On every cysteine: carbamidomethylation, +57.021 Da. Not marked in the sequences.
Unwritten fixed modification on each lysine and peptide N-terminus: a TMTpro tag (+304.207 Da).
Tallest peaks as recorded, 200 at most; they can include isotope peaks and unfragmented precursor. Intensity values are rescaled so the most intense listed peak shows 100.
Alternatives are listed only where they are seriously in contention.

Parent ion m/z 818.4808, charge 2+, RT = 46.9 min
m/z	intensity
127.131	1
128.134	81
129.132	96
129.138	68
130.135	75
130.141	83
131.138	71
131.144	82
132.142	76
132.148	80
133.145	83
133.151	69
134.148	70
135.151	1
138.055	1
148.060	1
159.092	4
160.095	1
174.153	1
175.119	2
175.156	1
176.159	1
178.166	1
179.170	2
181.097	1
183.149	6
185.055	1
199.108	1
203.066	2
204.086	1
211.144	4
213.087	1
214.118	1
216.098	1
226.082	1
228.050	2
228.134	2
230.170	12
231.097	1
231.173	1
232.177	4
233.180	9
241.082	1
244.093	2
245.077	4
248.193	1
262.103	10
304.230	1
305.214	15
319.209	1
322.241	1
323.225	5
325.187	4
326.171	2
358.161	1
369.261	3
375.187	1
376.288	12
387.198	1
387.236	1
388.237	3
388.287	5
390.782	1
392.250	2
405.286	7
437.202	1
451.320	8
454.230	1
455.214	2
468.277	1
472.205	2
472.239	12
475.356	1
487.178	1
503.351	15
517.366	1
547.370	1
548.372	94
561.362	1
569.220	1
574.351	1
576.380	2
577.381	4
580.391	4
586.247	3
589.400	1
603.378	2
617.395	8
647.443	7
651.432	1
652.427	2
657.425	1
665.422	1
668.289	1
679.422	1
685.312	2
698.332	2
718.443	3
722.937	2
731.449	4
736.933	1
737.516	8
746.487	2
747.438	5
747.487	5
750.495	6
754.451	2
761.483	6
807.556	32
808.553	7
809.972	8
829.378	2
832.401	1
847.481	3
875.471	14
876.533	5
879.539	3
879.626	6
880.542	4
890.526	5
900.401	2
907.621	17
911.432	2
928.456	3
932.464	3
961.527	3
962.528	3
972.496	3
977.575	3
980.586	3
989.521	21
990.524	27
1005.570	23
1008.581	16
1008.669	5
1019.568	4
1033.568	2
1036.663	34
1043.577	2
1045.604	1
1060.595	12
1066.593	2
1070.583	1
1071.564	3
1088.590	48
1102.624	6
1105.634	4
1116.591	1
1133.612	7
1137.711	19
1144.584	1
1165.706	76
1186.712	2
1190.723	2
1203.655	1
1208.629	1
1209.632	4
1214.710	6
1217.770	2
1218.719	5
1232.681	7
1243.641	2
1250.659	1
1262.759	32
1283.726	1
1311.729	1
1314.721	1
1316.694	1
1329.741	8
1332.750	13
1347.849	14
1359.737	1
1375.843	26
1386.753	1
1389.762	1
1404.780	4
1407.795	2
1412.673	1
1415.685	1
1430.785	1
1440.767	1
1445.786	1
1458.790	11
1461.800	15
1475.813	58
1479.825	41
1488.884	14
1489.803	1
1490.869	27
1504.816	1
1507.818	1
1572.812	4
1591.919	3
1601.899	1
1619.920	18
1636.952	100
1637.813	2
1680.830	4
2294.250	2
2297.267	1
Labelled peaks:
y1	451.320
y2	548.372
y3	647.443
y4	761.483
y5	890.526
y6	1019.568
y7	1133.612
y8	1232.681
b2	503.351
b3	617.395
b5	875.471
b6	989.521
b7	1088.590
y7-NH3	1116.591
b6-NH3	972.496
b7-H2O	1070.583
b7-NH3	1071.564
a1	376.288
a2	475.356
a3	589.400
a5	847.481
a6	961.527
a7	1060.595
precursor-NH3++	809.972
VNEE internal	472.205
NEEN internal	487.178
cleaved tag	305.214
reporter ion	127.131
reporter ion	128.134
reporter ion	129.132
reporter ion	129.138
reporter ion	130.135
reporter ion	130.141
reporter ion	131.138
reporter ion	131.144
reporter ion	132.142
reporter ion	132.148
reporter ion	133.145
reporter ion	133.151
reporter ion	134.148
reporter ion	135.151
a6 iso1	962.528
Rank 1: VVNEENVPK (high, 99%)
PTMs: only the fixed ones
Molecular formula: C60[13C]14H124N14[15N]4O22
Precursor mass error: -1.1 ppm
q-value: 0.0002
Protein: Cortactin-binding protein 2 (Cttnbp2, Q2IBD4)
Location: 587-595
Order not shown by the fragments: none

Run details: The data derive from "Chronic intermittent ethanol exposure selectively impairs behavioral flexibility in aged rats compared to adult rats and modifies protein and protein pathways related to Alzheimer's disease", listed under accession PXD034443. Sample source (organism): Rattus norvegicus. Conditions of this sample: material: hippocampus; time: aged (70 weeks old at start); tmt mix: ethanol gavage and water gavage rats; fraction: 21. Proteins were digested with trypsin. Measurements were performed with Q Exactive HF as the instrument.